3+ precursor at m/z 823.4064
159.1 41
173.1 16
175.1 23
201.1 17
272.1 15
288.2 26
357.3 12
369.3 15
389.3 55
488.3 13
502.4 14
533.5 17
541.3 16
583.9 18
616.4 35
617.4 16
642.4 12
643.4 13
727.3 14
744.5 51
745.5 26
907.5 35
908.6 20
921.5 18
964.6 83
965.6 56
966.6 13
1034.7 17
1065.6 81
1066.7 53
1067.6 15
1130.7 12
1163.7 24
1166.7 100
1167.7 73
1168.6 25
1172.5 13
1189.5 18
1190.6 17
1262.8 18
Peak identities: 175.1 y1 +R | 288.2 y2 +I | 389.3 y3 +T | 502.4 y4 +I | 616.4 y5 +N | 744.5 y6 +Q | 907.5 y7 +Y | 964.6 y8 +G | 1065.6 y9 +T | 533.5 y9++ | 1166.7 y10 +T | 583.9 y10++ | 201.1 b2 +VT | 488.3 b4 +WT | 1189.5 b11 | 369.3 b3-H2O | 541.3 b5-H2O | 642.4 b6-H2O | 1172.5 b11-NH3 | 173.1 a2 | 159.1 imm W | 617.4 y5 isotope | 745.5 y6 isotope | 908.6 y7 isotope | 965.6 y8 isotope | 1066.7 y9 isotope | 1167.7 y10 isotope | 1190.6 b11 isotope
Peptide candidates:
1. VTWTATDENGNITTGYQNITIR (prob. 0.99)
Modifications: none; Intensity explained: 83%; From protein: Type 3a cellulose-binding domain protein (Ccel_1491, B8I218); Residues the ladder does not order: V1-T2, W3-T4, A5-N11

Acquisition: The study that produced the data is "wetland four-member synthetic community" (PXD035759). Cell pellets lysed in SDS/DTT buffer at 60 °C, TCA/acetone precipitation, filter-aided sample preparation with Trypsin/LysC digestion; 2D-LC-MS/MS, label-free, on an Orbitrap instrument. The sample: organism: Ruminiclostridium cellulolyticum + Desulfovibrio vulgaris + Methanospirillum hungatei + Methanosaeta concilii; strain: H10 + Hildenborough + JF-1 + GP6; material: cells (quad-culture cell pellet); medium: modified VM medium with 10 g/L cellulose. Digestion of the proteins employed trypsin. The fragmentation method was HCD, and the measurements were made on LTQ Orbitrap Elite. Fragment tolerance: 0.5 m/z.